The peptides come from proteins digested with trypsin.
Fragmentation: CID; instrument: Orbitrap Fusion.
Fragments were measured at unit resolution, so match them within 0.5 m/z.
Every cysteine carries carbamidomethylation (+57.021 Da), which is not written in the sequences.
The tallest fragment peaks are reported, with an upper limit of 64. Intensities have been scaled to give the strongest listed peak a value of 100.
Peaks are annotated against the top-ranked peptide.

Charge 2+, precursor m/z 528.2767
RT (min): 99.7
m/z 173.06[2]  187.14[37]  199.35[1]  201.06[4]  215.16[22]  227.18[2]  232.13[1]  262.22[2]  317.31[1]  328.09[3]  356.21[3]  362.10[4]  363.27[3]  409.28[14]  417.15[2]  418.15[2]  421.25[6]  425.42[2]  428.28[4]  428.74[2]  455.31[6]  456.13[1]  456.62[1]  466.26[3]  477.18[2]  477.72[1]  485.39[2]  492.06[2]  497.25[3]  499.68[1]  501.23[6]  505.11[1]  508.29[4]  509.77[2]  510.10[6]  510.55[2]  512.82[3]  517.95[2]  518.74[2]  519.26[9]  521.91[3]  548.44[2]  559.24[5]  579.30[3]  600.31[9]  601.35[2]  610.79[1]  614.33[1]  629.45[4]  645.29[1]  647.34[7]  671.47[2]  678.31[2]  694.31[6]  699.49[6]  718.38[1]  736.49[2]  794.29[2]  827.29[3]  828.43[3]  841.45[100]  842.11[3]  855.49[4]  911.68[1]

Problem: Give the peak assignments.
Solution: 841.45 y7, 187.14 a2, 215.16 b2, 409.28 y3, 519.26 parent-H2O++, 647.34 b6, 421.25 y7++, 694.31 y6, 362.10 b3, 508.29 y4, 629.45 b6-H2O, 579.30 y5, 477.18 b4

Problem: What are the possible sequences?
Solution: TIFDAVFSR (99%)

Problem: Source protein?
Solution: Uncharacterized protein (AB1Y20_007526, A0AB34IXQ9), residues 173 to 181.